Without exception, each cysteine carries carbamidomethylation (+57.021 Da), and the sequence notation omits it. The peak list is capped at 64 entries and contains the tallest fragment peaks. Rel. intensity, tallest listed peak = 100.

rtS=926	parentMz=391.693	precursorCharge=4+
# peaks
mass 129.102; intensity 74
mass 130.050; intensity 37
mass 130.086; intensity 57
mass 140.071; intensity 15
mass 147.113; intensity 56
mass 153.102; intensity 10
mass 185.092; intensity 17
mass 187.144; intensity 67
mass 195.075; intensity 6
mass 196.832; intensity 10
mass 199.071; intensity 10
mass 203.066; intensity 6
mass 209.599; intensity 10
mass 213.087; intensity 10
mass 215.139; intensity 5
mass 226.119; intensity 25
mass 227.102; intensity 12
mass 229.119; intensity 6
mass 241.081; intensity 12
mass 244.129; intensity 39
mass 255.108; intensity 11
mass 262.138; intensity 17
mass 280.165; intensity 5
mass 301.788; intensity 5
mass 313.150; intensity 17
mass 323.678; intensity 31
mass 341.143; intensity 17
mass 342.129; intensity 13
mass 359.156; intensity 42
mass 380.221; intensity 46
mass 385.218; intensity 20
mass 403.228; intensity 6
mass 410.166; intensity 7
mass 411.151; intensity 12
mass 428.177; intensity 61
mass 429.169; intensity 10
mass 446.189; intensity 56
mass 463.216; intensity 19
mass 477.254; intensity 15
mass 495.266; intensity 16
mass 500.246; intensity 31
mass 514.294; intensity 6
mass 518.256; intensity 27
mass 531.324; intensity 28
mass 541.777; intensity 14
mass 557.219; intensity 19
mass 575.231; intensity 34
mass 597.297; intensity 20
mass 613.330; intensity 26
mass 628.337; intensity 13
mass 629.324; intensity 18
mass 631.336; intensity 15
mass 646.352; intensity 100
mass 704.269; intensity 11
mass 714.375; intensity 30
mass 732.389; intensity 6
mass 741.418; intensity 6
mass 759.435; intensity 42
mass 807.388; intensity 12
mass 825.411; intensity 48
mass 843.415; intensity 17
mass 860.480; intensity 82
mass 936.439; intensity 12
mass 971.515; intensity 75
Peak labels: 147.113 [y(1)], 262.138 [y(2)], 531.324 [y(4)], 646.352 [y(5)], 323.678 [y(5)^2], 759.435 [y(6)], 380.221 [y(6)^2], 860.480 [y(7)], 495.266 [y(8)^2], 244.129 [b(2)], 359.156 [b(3)], 446.189 [b(4)], 575.231 [b(5)], 704.269 [b(6)], 129.102 [y(1)-H2O], 130.086 [y(1)-NH3], 514.294 [y(4)-NH3], 628.337 [y(5)-H2O], 629.324 [y(5)-NH3], 741.418 [y(6)-H2O], 971.515 [y(8)-H2O], 226.119 [b(2)-H2O], 227.102 [b(2)-NH3], 341.143 [b(3)-H2O], 342.129 [b(3)-NH3], 428.177 [b(4)-H2O], 557.219 [b(5)-H2O], 187.144 [internal TL-CO], 203.066 [internal DS], 215.139 [internal TL], 229.119 [internal LD], 385.218 [internal LDR], 500.246 [internal DRLD]
Best hit: KDDSEETLDRLDK (confidence 99%)
Modified residues: none
Elemental formula: C63H106N18O28
Theoretical neutral mass: 1562.7424 Da
Bond coverage: 10 of 12
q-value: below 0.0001
Protein's organism: Sordaria macrospora
Neutral mass: 1562.743 Da
Order not shown by the fragments: K1-D2, R10-L11

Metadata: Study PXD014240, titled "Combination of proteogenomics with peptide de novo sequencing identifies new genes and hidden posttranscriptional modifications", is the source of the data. The biological source of the sample is Sordaria macrospora. Sample conditions: strain: R19027 (wild type); genotype: wild type; genome: PRJNA391581; material: mycelium; time: 7 days; medium: BMM liquid medium; method: trypsin digestion, pH 8. Protease: trypsin.